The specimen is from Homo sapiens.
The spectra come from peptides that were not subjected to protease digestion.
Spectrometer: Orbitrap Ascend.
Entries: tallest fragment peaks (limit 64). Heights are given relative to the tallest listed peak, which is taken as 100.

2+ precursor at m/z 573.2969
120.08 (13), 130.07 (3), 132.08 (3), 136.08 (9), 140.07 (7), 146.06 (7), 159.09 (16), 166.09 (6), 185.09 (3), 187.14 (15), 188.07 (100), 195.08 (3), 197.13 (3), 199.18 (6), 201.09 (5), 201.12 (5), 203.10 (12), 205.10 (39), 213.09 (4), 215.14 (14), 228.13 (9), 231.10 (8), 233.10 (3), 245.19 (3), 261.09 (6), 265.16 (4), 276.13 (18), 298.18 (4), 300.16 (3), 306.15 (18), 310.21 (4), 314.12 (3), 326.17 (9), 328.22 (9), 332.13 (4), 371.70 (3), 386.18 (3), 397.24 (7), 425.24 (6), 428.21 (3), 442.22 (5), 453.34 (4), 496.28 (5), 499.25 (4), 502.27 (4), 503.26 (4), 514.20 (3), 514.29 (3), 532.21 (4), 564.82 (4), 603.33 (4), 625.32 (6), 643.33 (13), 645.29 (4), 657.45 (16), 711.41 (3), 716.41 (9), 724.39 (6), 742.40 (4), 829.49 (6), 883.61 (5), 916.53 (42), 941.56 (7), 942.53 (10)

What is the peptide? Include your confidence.
ETLVAEVQAW
How sure: 99%

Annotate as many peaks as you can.
159.09: imm. W | 203.10: a2 | 205.10: y1 | 213.09: b2-H2O | 231.10: b2 | 276.13: y2 | 300.16: internal VAE | 326.17: b3-H2O | 386.18: y3-H2O | 425.24: b4-H2O | 428.21: internal AEVQ | 496.28: b5-H2O | 503.26: y4 | 514.29: b5 | 625.32: b6-H2O | 643.33: b6 | 724.39: b7-H2O | 742.40: b7
Likely also present: TESLLRLEW/2 at m/z 573.81, with 603.33: y4 | 716.41: y5 | 829.49: y6 | 916.53: y7 | 942.53: b8